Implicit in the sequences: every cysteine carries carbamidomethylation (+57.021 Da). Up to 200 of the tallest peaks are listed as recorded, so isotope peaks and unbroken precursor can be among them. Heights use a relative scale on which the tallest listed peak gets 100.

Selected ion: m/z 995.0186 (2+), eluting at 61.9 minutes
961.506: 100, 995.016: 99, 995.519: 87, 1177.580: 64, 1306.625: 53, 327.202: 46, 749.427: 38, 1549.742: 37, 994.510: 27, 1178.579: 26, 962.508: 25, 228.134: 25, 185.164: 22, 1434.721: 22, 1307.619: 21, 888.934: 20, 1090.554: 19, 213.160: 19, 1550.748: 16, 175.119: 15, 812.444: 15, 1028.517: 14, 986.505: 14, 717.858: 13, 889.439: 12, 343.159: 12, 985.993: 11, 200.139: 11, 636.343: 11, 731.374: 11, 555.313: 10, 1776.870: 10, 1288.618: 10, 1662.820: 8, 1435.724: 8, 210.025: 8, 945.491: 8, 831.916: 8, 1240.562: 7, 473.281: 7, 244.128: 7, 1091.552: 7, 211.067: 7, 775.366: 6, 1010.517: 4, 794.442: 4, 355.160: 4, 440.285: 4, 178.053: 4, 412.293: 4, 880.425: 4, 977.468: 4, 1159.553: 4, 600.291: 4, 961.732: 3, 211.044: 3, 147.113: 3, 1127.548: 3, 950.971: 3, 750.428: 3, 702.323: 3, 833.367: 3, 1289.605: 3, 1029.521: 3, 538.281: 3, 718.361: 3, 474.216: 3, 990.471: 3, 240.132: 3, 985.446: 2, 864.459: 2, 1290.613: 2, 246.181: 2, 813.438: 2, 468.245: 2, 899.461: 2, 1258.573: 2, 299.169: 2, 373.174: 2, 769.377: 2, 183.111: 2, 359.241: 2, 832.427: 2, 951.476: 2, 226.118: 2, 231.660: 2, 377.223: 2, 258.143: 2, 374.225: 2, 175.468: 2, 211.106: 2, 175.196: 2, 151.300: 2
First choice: VINLDKESEPDIYNAIR [very high]
Formula: C87H141N23O30; Monoisotopic mass: 1988.0215 Da; Precursor error: +0.6 ppm; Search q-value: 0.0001
What each peak is: y8 (961.51), precursor++ (995.02), precursor++ iso1 (995.52), y10 (1177.58), y11 (1306.63), b3 (327.20), y6 (749.43), y13 (1549.74), y10 iso1 (1178.58), y8 iso1 (962.51), internal-IN (228.13), a2 (185.16), y12 (1434.72), y11 iso1 (1307.62), y15++ (888.93), y9 (1090.55), b2 (213.16), y13 iso1 (1550.75), y1 (175.12), b7 (812.44), b9 (1028.52), y12++ (717.86), y15++ iso1 (889.44), internal-NLD (343.16), precursor-H2O++ (985.99), internal-IN-CO (200.14), y5 (636.34), b5 (555.31), y15 (1776.87), y11-H2O (1288.62), y14 (1662.82), y12 iso1 (1435.72), y16++ (945.49), y14++ (831.92), y4 (473.28), internal-DK (244.13), y9 iso1 (1091.55), y13++ (775.37), b9-H2O (1010.52), b7-H2O (794.44), b4 (440.29), a4 (412.29), y15-NH3++ (880.43), y10-H2O (1159.55), y6 iso1 (750.43), y11-NH3 (1289.61), b9 iso1 (1029.52), b5-NH3 (538.28), y12++ iso1 (718.36), internal-KESE (474.22), internal-KE-H2O (240.13), y7 (864.46), y11-NH3 iso1 (1290.61), b16-NH3++ (899.46), internal-NAI (299.17), y3 (359.24), internal-KE (258.14)

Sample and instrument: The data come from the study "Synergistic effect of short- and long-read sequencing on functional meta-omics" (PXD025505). Sample conditions: organism: human gut metagenome; material: feces; clinical group: healthy; extract: protein fraction from sequential DNA/RNA/protein extraction, in-gel tryptic digest. The proteins underwent trypsin digestion. Measured on Q Exactive HF.